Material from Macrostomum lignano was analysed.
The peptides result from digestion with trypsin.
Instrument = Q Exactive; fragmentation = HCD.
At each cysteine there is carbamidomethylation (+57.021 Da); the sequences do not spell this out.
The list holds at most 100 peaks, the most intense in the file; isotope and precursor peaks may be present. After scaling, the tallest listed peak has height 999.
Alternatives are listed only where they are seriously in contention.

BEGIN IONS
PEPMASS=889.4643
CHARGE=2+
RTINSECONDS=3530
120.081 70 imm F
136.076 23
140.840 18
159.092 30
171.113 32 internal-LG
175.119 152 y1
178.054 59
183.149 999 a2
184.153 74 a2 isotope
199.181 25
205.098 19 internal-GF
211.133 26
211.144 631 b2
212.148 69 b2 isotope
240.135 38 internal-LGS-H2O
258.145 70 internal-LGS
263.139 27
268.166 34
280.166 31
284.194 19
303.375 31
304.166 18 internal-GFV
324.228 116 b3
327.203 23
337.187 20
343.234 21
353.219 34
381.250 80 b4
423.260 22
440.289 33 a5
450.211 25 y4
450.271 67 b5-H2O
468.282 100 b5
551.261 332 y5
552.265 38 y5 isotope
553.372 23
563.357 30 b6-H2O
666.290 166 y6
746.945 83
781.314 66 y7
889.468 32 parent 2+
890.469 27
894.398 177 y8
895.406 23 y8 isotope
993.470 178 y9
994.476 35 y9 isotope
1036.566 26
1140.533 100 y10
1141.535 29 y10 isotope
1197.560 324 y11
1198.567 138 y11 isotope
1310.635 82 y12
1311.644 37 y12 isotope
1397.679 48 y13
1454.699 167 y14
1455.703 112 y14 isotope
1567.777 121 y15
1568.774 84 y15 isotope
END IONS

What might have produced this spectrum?
#1 PILGSLGFVIDDTGSMR: firm

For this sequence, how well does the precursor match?
Theoretical m/z 889.4613; mass error +3.4 ppm.

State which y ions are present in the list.
y1, y4, y5, y6, y7, y8, y9, y10, y11, y12, y13, y14 and y15.

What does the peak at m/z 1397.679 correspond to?
The peak at m/z 1397.679 belongs to y13, i.e. the last 13 residues (SLGFVIDDTGSMR), charge 1+.

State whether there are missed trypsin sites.
None.